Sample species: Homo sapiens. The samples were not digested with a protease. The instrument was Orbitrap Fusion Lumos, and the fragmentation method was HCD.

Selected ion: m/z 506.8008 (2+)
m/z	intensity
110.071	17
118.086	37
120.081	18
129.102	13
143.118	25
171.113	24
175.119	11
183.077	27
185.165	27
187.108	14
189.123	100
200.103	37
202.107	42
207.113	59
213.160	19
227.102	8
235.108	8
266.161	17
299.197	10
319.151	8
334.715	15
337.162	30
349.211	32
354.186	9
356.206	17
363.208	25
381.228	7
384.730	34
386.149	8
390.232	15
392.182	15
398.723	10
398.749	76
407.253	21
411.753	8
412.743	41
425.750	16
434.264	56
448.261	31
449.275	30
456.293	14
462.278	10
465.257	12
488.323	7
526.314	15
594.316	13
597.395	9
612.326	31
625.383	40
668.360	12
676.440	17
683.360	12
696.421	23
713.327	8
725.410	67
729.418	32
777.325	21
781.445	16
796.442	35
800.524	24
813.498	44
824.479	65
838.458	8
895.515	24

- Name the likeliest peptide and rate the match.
  AQHKFLVAV (firm)

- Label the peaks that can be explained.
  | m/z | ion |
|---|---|
| 110.071 | imm H |
| 118.086 | y1 |
| 120.081 | imm F |
| 171.113 | y2-H2O |
| 183.077 | b2-NH3 |
| 185.165 | int. LV-CO |
| 189.123 | y2 |
| 200.103 | b2 |
| 213.160 | int. LV |
| 266.161 | int. HK |
| 319.151 | b3-H2O |
| 337.162 | b3 |
| 363.208 | b6^2+ |
| 407.253 | y7^2+ |
| 412.743 | b7^2+ |
| 448.261 | b8^2+ |
| 465.257 | b4 |
| 488.323 | int. KFLV |
| 526.314 | int. HKFL |
| 594.316 | b5-H2O |
| 612.326 | b5 |
| 676.440 | y6 |
| 725.410 | b6 |
| 813.498 | y7 |
| 824.479 | b7 |
| 895.515 | b8 |

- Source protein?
  Ribosome quality control complex subunit TCF25 (TCF25, Q9BQ70), residues 259 to 267.